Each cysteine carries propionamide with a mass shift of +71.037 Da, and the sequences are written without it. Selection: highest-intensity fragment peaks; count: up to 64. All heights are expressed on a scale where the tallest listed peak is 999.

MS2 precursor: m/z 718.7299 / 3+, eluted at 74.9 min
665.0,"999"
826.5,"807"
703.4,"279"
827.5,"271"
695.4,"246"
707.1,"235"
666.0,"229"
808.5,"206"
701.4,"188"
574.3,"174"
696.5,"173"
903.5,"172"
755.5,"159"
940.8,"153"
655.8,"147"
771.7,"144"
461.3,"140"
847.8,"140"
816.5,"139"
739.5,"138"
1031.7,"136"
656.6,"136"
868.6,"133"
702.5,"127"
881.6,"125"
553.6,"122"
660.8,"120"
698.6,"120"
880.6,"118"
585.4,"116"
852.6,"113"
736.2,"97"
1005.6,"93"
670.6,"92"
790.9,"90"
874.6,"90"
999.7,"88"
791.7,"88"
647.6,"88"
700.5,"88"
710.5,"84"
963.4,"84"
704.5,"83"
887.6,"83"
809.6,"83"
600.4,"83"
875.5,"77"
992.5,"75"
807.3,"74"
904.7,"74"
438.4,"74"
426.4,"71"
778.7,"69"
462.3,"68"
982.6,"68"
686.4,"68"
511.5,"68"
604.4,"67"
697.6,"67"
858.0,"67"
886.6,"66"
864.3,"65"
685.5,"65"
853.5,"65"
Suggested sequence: TGAQELLLPSLQSIELWQK [0.99]
Modifications: none | Calculated monoisotopic mass: 2153.1732 Da | Precursor error: -2.5 ppm | Explained intensity: 47% | Bond coverage: 9 of 18 | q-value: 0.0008 | Order not fixed by the main ion series: T1-L6, P9-L11, Q18-K19
Assignments: y11++ 665.0, b8 826.5, y5 703.4, b8 iso1 827.5, b7-H2O 695.4, b8-H2O 808.5, y4 574.3, y7 903.5, b17++ 940.8, y3 461.3, y6 816.5, y8 1031.7, b15++ 790.9, y5 iso1 704.5, b8-H2O iso1 809.6, b6 600.4, b10-H2O 992.5, y7 iso1 904.7, y5-NH3 686.4

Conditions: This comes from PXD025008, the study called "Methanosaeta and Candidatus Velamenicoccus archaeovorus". The peptides result from digestion with trypsin. Instrument used: LTQ Orbitrap Velos. Fragmentation used: CID. Low-resolution MS/MS; allow 0.5 m/z on fragment masses.